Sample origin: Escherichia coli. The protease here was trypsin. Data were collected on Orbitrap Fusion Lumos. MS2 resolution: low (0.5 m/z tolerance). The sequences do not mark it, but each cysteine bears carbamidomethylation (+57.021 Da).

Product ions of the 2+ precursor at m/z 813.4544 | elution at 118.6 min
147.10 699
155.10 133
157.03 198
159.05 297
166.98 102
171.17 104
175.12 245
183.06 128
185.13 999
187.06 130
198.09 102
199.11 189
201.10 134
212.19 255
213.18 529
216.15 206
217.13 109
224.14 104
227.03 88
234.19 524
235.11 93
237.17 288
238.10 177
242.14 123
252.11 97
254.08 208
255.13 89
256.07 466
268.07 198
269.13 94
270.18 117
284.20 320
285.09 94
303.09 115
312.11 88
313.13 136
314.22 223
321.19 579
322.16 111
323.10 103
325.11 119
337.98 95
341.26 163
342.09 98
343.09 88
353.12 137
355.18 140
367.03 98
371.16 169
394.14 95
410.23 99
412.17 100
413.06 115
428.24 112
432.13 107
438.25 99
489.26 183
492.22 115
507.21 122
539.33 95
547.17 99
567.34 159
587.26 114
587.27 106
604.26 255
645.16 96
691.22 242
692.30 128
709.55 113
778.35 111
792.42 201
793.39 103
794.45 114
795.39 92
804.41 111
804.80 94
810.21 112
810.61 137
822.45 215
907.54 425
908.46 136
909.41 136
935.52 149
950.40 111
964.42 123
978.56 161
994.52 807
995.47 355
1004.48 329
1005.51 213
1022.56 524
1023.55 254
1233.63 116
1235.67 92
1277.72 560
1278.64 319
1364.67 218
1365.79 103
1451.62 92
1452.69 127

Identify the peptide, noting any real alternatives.
LVTPRPGTISPWSSK, 99%

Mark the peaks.
147.10,y1 +K
234.19,y2 +S
321.19,y3 +S
507.21,y4 +W
604.26,y5 +P
691.22,y6 +S
213.18,b2 +LV
314.22,b3 +T
567.34,b5 +PR
822.45,b8 +PGT
935.52,b9 +I
1022.56,b10 +S
216.15,y2-H2O
489.26,y4-H2O
587.26,y5-NH3
1004.48,b10-H2O
185.13,a2
539.33,a5
159.05,imm(W)
692.30,y6 13C
1005.51,b10-H2O 13C
1023.55,b10 13C

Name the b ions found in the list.
b2, b3, b5, b8, b9 and b10.

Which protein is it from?
Phosphoribosylformylglycinamidine synthase (purL, Q8XA46), residues 76 to 90.

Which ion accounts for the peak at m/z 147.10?
m/z 147.10 corresponds to y1, i.e. the last residue (K), charge 1+.